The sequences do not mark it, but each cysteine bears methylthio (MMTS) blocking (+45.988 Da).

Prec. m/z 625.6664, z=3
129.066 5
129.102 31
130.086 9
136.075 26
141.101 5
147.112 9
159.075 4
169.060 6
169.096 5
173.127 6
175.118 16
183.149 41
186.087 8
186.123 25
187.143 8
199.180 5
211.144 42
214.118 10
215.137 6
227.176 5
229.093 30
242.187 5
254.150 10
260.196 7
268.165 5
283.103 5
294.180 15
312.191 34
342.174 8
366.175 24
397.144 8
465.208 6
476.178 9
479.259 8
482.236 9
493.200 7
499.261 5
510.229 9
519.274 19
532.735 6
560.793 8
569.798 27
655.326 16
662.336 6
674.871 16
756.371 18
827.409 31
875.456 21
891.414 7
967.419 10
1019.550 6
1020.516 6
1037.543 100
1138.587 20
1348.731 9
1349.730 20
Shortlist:
1) GQNNIPLTPLATNTHQR 99%
Mods: none
Formula: C79H131N27O26
Share of listed intensity explained: 46%
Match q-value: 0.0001
Taxon: Saccharomyces cerevisiae
Residues the ladder does not order: G1-Q2, N3-I5, P6-L7, P9-L10, N13-Q16
Matched peaks: y1+ at 175.118, y5+ at 655.326, y6+ at 756.371, y7+ at 827.409, y9+ at 1037.543, y9++ at 519.274, y10+ at 1138.587, y10++ at 569.798, y12+ at 1348.731, y12++ at 674.871, b2+ at 186.087, y9-NH3+ at 1020.516, y10-H2O++ at 560.793, b2-NH3+ at 169.060, b3-NH3+ at 283.103, b4-NH3+ at 397.144, b5-NH3+ at 510.229, internal PLT-H2O at 294.180, internal PLT at 312.191, internal NNI at 342.174

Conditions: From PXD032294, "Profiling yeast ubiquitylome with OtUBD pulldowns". Organism: Saccharomyces cerevisiae. The enzyme used for digestion was trypsin. Measurements were performed with Q Exactive as the instrument.